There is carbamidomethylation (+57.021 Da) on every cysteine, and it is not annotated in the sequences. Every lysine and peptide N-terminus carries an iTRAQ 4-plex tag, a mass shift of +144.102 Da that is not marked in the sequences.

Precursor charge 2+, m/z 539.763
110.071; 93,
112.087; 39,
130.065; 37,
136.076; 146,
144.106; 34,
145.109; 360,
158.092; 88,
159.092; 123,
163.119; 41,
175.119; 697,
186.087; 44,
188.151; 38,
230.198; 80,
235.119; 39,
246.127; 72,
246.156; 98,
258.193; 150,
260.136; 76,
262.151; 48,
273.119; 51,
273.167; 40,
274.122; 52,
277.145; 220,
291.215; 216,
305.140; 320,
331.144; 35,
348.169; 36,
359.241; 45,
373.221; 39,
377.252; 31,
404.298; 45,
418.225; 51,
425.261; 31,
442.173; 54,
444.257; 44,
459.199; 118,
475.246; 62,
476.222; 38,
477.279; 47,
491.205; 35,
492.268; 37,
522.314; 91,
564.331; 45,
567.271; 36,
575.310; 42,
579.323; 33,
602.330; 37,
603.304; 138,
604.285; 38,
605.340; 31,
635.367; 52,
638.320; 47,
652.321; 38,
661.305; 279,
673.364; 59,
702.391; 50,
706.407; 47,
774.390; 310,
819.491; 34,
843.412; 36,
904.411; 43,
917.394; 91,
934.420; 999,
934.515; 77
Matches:
1) CIGQWDR [probable]
PTMs: only the fixed ones
Molecular formula: C43[13C]3H71N14[15N]O13S
Share of listed intensity explained: 46%
Backbone bonds with an ion: 5 of 6
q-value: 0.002
Protein's organism: Mus musculus
Termini: one end was not made by the enzyme
Residues whose order the peaks leave open: W5-D6
Explained peaks: 112.087 = imm R-17; 145.109 = cleaved tag; 158.092 = y1-17; 159.092 = imm W; 175.119 = y1; 273.119 = y2-17; 277.145 = a1; 305.140 = b1; 418.225 = b2; 459.199 = y3-17; 475.246 = b3; 476.222 = y3; 575.310 = a4; 603.304 = b4; 604.285 = y4; 661.305 = y5; 774.390 = y6; 904.411 = b6

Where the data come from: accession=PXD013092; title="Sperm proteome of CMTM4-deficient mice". The sample was obtained from Mus musculus. Experimental condition: material: sperm; itraq mix: Cmtm4 knockout and wild type. Proteins were subjected to digestion with trypsin. The instrument in this experiment was Q Exactive.